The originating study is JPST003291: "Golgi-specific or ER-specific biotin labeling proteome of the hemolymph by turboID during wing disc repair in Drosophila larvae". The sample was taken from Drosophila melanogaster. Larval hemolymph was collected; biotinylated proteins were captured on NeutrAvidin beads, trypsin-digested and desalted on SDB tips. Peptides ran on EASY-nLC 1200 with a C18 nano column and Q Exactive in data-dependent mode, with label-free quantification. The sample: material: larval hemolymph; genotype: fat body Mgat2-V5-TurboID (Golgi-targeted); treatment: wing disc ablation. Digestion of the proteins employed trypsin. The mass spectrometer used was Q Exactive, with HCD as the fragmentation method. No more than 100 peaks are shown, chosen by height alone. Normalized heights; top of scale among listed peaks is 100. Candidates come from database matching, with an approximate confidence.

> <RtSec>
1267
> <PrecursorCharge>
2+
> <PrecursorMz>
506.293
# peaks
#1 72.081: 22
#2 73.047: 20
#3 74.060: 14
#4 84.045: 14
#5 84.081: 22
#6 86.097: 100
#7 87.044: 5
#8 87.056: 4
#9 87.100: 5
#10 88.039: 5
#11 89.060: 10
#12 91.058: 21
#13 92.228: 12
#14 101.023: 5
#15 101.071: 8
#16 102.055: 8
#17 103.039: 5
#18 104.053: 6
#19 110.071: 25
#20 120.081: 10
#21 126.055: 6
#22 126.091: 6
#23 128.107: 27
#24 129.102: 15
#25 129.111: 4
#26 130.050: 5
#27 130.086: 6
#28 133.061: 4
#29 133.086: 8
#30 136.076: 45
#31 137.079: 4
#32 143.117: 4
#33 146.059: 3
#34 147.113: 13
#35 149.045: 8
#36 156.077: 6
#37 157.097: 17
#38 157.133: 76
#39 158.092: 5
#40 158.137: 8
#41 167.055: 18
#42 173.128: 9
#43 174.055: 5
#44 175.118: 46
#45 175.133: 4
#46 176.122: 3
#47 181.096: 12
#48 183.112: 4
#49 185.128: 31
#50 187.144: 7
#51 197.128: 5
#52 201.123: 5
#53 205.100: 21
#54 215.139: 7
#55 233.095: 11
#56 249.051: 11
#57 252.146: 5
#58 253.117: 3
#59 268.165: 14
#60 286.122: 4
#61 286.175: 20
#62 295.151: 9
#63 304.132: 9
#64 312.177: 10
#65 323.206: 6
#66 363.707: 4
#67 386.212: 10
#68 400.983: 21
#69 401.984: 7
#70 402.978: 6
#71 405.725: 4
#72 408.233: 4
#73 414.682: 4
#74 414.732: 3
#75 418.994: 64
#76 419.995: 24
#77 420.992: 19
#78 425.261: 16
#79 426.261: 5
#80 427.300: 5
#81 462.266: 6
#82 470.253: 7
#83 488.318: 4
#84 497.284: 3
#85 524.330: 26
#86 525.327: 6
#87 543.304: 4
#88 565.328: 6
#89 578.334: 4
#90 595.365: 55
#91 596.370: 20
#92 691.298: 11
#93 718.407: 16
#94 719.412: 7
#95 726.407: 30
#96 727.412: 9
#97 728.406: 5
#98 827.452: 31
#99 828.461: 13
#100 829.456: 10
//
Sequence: ALTMAVIHR [confident]
Mods: none; Molecular formula: C44H78N14O11S; Cleavages seen: 7 of 8; Specificity: one end was not made by the enzyme; Order taken from the database: A1-L2
Fragment assignments:
m/z 175.118: y1 +R
m/z 312.177: y2 +H
m/z 425.261: y3 +I
m/z 524.330: y4 +V
m/z 595.365: y5 +A
m/z 726.407: y6 +M
m/z 363.707: y6++
m/z 827.452: y7 +T
m/z 185.128: b2 +AL
m/z 286.175: b3 +T
m/z 158.092: y1-NH3
m/z 295.151: y2-NH3
m/z 408.233: y3-NH3
m/z 578.334: y5-NH3
m/z 268.165: b3-H2O
m/z 157.133: a2
m/z 497.284: precursor-H2O++
m/z 187.144: internal LT-CO
m/z 197.128: internal LT-H2O
m/z 205.100: internal TM-CO
m/z 215.139: internal LT
m/z 233.095: internal TM
m/z 286.122: internal TMA-H2O
m/z 304.132: internal TMA
m/z 72.081: Imm-V
m/z 74.060: Imm-T
m/z 86.097: Imm-L/I
m/z 104.053: Imm-M
m/z 110.071: Imm-H
m/z 87.100: Imm-L/I 13C
m/z 158.137: a2 13C
m/z 176.122: y1 13C
m/z 426.261: y3 13C
m/z 596.370: y5 13C
m/z 727.412: y6 13C
m/z 828.461: y7 13C